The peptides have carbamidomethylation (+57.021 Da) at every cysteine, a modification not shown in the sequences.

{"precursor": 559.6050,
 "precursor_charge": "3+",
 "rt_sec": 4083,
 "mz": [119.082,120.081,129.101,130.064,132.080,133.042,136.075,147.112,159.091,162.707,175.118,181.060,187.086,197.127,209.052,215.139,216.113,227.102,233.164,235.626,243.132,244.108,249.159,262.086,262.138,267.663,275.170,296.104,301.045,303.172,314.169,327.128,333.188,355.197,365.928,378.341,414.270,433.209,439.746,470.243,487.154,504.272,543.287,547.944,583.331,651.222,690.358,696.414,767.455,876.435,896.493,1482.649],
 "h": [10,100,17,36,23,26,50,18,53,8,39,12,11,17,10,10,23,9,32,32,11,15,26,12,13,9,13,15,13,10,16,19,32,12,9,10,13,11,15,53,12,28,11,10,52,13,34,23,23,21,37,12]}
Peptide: QDTCYIEAIIHASR
Confidence: high, 99%
Mods: only the fixed ones; Molecular formula: C71H113N21O24S; Calculated mass: 1675.7988 Da; Precursor error: -3.4 ppm; Bond coverage: 7 of 13; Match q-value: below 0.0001; Taxon: Nitrospira moscoviensis; Neutral mass: 1675.793 Da; Order not shown by the fragments: Q1-I6, A12-S13
Fragment matches:
175.118	y1
333.188	y3
470.243	y4
235.626	y4 2+
583.331	y5
696.414	y6
767.455	y7
896.493	y8
439.746	y8-H2O 2+
327.128	b3-H2O
314.169	int. IEA
133.042	immonium C(cam)
136.075	immonium Y

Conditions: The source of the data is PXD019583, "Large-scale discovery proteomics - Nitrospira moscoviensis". The specimen is from Nitrospira moscoviensis. Recorded for this sample: run type: fraction series; strain: M-1; genome: NZ_CP011801.1; material: cells; medium: NOB mineral salts medium with nitrite; setting: membrane bioreactor, steady state; extract: soluble protein fraction, high pH reversed-phase fractionated; fraction: high pH fraction 8. The digestion used trypsin. Mass spectrometer: Q Exactive.